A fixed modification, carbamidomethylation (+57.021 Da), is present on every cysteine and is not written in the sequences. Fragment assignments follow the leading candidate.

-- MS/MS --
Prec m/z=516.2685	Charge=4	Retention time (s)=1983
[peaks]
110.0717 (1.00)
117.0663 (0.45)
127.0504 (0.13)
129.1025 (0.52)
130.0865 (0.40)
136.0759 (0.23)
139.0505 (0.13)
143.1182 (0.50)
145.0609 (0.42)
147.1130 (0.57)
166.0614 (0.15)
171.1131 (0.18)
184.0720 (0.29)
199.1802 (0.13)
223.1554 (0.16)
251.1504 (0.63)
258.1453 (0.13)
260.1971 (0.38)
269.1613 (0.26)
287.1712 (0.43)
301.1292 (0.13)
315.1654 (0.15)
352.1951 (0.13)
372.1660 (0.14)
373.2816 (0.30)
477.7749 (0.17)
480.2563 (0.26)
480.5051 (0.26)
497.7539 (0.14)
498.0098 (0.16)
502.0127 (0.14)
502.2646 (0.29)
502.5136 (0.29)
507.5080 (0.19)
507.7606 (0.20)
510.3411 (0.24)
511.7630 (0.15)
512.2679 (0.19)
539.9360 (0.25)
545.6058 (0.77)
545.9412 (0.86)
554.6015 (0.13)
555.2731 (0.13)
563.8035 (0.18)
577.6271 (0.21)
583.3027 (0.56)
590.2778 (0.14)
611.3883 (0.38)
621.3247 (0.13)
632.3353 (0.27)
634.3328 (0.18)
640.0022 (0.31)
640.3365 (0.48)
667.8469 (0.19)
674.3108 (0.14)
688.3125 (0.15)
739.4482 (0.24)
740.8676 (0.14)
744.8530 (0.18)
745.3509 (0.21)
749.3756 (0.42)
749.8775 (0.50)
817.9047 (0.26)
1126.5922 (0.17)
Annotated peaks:
ion	m/z
y_1	147.1130
y_2	260.1971
y_3	373.2816
y_4	510.3411
y_5	611.3883
y_6	739.4482
y_8^2	477.7749
y_10	1126.5922
y_10^2	563.8035
y_11^2	632.3353
y_12^2	667.8469
y_13^2	749.3756
y_14^2	817.9047
y_14^3	545.6058
y_15^3	583.3027
y_17^3	640.0022
y_17^4	480.2563
y_18^4	502.0127
b_2	145.0609
b_4	315.1654
y_1-H2O	129.1025
y_1-NH3	130.0865
y_13-NH3^2	740.8676
b_2-H2O	127.0504
b_3-H2O	184.0720
a_2	117.0663
a_4	287.1712
parent-H2O^4	511.7630
internal GI-CO	143.1182
internal GI	171.1131
internal LH-CO	223.1554
internal LH	251.1504
internal SGI	258.1453
internal HY	301.1292
internal HYA	372.1660
imm. H	110.0717
imm. Y	136.0759
y_17^4 13C	480.5051
y_18^4 13C	502.2646
y_18^4 13C2	502.5136
y_14^3 13C	545.9412
y_17^3 13C	640.3365
y_13^2 13C	749.8775
Leading candidate: GSGILHYAHGDSQQTHLLK
Posterior probability: 99%
Modifications: none | Precursor mass error: +2.8 ppm | Matched intensity: 81% | Source protein: Cryptochrome-1 (CRY1, Q16526) | Protein positions: 533-551 | Measured neutral mass: 2061.045 Da

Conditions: The sample material stems from Homo sapiens. MS/MS fragmentation: HCD.